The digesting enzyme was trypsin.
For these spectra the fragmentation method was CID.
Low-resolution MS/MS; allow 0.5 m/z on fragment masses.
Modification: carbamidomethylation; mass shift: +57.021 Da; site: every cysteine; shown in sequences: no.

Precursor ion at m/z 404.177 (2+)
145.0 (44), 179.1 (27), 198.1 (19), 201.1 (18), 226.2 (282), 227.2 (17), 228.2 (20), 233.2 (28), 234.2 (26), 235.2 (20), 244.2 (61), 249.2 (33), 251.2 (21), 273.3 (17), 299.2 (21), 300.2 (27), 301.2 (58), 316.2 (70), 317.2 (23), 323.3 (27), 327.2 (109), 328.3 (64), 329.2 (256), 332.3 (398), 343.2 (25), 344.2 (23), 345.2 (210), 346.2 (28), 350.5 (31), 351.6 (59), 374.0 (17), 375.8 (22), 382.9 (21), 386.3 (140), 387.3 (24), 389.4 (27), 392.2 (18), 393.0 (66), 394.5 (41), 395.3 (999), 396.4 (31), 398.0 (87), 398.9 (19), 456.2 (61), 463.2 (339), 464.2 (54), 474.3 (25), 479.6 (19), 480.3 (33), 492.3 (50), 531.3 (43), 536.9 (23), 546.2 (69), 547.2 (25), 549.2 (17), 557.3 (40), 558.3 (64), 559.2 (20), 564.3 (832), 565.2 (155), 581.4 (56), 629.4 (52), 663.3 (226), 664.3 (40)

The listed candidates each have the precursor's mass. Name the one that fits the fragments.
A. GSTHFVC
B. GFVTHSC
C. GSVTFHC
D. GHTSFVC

It is C, GSVTFHC.

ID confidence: confident, 99%
Peak assignments: {"395.3": "p-H2O++", "564.3": "y4", "332.3": "y5++", "463.2": "y3", "226.2": "b3-H2O", "663.3": "y5", "345.2": "b4", "565.2": "y4 iso1", "327.2": "b4-H2O", "316.2": "y2", "546.2": "y4-H2O", "244.2": "b3", "464.2": "y3 iso1", "629.4": "b6", "492.3": "b5", "145.0": "b2", "664.3": "y5 iso1", "179.1": "y1", "547.2": "y4-H2O iso1", "474.3": "b5-H2O"}